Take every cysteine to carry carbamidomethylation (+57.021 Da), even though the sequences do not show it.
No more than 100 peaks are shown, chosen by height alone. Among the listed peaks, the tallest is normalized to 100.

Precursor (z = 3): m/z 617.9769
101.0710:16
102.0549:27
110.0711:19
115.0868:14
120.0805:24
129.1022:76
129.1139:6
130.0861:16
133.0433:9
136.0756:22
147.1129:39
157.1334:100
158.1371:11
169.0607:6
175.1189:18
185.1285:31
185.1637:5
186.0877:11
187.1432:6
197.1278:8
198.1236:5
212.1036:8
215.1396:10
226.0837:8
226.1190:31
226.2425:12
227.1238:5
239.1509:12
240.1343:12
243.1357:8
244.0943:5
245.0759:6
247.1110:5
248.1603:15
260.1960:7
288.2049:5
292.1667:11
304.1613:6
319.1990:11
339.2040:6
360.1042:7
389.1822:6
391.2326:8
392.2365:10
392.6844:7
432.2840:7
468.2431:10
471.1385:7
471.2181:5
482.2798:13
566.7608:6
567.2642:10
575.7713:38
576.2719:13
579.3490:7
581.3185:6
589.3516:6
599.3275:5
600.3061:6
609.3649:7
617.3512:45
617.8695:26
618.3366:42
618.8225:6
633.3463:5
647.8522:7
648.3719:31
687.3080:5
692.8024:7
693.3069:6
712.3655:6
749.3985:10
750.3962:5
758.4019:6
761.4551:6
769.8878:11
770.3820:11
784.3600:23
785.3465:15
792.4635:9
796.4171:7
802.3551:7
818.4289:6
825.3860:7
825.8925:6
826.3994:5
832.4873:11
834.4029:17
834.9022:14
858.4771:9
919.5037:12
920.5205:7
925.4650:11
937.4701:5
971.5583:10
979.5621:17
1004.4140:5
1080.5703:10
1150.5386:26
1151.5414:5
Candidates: {"ALEDEDVCKNVFLATK": 0.99}
Monoisotopic mass: 1850.9084 Da | Explained intensity: 35% | Cleavages seen: 10 of 15 | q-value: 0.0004 | Measured neutral mass: 1850.909 Da | Residues whose order the peaks leave open: A1-L2, D6-K9, N10-V11
Assignments: 147.1129 = y1, 248.1603 = y2, 319.1990 = y3, 432.2840 = y4, 579.3490 = y5, 792.4635 = y7, 647.8522 = y11++, 712.3655 = y12++, 769.8878 = y13++, 834.4029 = y14++, 185.1285 = b2, 129.1022 = y1-H2O, 130.0861 = y1-NH3, 581.3185 = y10-H2O++, 825.3860 = y14-H2O++, 157.1334 = a2, 360.1042 = int DED, 102.0549 = E immonium, 120.0805 = F immonium, 133.0433 = C(cam) immonium, 158.1371 = a2 13C, 825.8925 = y14-H2O++ 13C, 826.3994 = y14-H2O++ 13C2, 834.9022 = y14++ 13C

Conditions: The digest was prepared with trypsin. The instrument in this experiment was Orbitrap Exploris 480.